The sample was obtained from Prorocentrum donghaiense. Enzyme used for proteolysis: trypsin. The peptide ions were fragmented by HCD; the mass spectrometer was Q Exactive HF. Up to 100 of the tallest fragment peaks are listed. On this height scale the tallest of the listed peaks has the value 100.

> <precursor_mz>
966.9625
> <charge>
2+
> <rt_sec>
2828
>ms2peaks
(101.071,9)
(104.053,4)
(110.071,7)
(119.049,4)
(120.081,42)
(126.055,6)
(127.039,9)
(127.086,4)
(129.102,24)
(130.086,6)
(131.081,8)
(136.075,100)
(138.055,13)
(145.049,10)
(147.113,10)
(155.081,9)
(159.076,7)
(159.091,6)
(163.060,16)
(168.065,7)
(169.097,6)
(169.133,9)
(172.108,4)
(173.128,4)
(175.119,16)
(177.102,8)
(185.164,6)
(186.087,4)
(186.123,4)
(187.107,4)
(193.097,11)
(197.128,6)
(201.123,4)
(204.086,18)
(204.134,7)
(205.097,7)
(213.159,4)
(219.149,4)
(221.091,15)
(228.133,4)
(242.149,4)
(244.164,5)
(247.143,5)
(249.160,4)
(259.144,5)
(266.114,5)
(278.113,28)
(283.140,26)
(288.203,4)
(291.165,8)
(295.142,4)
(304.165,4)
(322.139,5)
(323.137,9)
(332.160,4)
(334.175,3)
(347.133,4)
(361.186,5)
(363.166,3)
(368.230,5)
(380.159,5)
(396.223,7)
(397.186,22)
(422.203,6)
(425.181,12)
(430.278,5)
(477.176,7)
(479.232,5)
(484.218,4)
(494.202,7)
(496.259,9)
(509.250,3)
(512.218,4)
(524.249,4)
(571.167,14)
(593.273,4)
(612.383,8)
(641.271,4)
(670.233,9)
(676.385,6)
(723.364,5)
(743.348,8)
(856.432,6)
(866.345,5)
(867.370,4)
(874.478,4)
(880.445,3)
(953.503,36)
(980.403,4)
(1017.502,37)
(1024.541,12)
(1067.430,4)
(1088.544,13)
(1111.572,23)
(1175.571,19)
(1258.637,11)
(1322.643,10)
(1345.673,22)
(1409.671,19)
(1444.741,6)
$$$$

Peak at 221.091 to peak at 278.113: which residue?
Spacing 57.022 -> glycine (G), residue mass 57.021.

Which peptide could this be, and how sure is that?
GYGFVSFSAPEDM[Oxidation]VAALR
Posterior probability: 99%
Other contenders: none

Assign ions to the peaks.
104.053: immonium M | 120.081: immonium F | 136.075: immonium Y | 175.119: y1 | 193.097: a2 | 221.091: b2 | 242.149: int. VAA | 278.113: b3 | 288.203: y2 | 304.165: int. GFV | 322.139: int. SFS | 334.175: int. FVS | 397.186: a4 | 425.181: b4 | 430.278: y4 | 509.250: y9++ | 524.249: b5 | 593.273: b6-H2O | 612.383: y6-CH4SO | 676.385: y6 | 953.503: y9-CH4SO | 1017.502: y9 | 1024.541: y10-CH4SO | 1088.544: y10 | 1111.572: y11-CH4SO | 1175.571: y11 | 1258.637: y12-CH4SO | 1322.643: y12 | 1345.673: y13-CH4SO | 1409.671: y13 | 1444.741: y14-CH4SO